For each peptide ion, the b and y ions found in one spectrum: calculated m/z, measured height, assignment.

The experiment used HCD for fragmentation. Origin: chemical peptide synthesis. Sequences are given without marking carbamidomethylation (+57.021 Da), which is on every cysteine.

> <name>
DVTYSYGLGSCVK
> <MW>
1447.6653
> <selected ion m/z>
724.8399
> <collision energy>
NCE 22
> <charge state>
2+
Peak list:
147.11 16 (y1)
215.10 45 (b2)
246.18 5 (y2)
316.15 55 (b3)
406.21 10 (y3)
442.22 1 (y8++)
479.21 14 (b4)
485.74 2 (y9++)
493.24 21 (y4)
550.27 62 (y5)
566.25 21 (b5)
567.27 16 (y10++)
617.79 62 (y11++)
663.35 18 (y6)
720.37 88 (y7)
729.31 5 (b6)
786.33 8 (b7)
883.43 57 (y8)
899.41 9 (b8)
956.44 4 (b9)
970.47 100 (y9)
1043.47 2 (b10)
1133.53 42 (y10)
1203.50 1 (b11)
1234.58 33 (y11)
1302.57 3 (b12)

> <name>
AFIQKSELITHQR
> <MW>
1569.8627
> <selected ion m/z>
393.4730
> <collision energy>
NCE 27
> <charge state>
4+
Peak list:
175.12 25 (y1)
219.11 27 (b2)
220.62 14 (y3++)
271.15 24 (y4++)
303.18 21 (y2)
327.69 9 (y5++)
371.21 4 (y9+++)
384.23 14 (y6++)
413.90 9 (y10+++)
440.24 50 (y3)
448.75 5 (y7++)
451.59 56 (y11+++)
460.26 3 (b4)
492.27 34 (y8++)
500.62 23 (y12+++)
541.28 100 (y4)
556.31 85 (y9++)
620.34 26 (y10++)
654.37 36 (y5)
676.89 3 (y11++)
767.45 11 (y6)
896.49 8 (y7)
983.53 22 (y8)

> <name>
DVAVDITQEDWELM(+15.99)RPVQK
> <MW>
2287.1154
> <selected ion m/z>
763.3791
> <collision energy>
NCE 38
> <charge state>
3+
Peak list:
147.11 7 (y1)
215.10 100 (b2)
275.17 5 (y2)
286.14 75 (b3)
385.21 3 (b4)
471.29 13 (y4)
627.39 10 (y5)
659.33 2 (y10++)
774.43 5 (y6)
838.41 6 (y13++)
887.51 7 (y7)
1016.56 7 (y8)
1202.64 6 (y9)
1317.66 5 (y10)
1446.70 4 (y11)

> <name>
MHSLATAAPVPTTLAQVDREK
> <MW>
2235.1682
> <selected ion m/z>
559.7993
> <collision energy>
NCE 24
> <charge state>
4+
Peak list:
147.11 1 (y1)
269.11 1 (b2)
276.16 1 (y2)
321.16 1 (b6++)
356.14 1 (b3)
356.68 11 (b7++)
392.19 9 (b8++)
419.90 9 (y11+++)
432.26 1 (y3)
440.72 7 (b9++)
469.22 1 (b4)
485.27 27 (y13+++)
490.26 1 (b10++)
508.95 5 (y14+++)
530.29 1 (y9++)
540.26 4 (b5)
547.28 1 (y4)
580.82 2 (y10++)
629.34 100 (y11++)
641.31 6 (b6)
646.35 1 (y5)
654.35 1 (b19+++)
678.88 7 (y12++)
712.34 22 (b7)
727.40 96 (y13++)
762.92 8 (y14++)
774.41 1 (y6)
783.38 19 (b8)
798.44 2 (y15++)
845.45 1 (y7)
845.45 1 (b17++)
958.53 1 (y8)
979.50 1 (b10)
1059.58 1 (y9)
1257.68 2 (y11)

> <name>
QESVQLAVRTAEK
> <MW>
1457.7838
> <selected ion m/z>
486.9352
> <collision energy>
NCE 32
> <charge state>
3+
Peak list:
147.11 67 (y1)
258.11 6 (b2)
276.16 18 (y2)
347.19 24 (y3)
352.21 5 (y6++)
387.73 33 (y7++)
444.21 4 (b4)
444.27 64 (y8++)
448.24 5 (y4)
508.30 100 (y9++)
557.83 34 (y10++)
601.35 62 (y11++)
604.34 7 (y5)
656.85 20 (b12++)
665.87 20 (y12++)
703.41 33 (y6)
774.45 81 (y7)
887.53 39 (y8)
1015.59 21 (y9)

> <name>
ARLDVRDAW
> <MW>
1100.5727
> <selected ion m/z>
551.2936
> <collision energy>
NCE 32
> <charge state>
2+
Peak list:
205.10 23 (y1)
228.15 7 (b2)
276.13 6 (y2)
356.22 10 (b6++)
413.73 70 (b7++)
449.25 10 (b8++)
456.26 98 (b4)
515.78 4 (y8++)
547.26 6 (y4)
555.32 7 (b5)
646.33 100 (y5)
761.36 15 (y6)
874.44 33 (y7)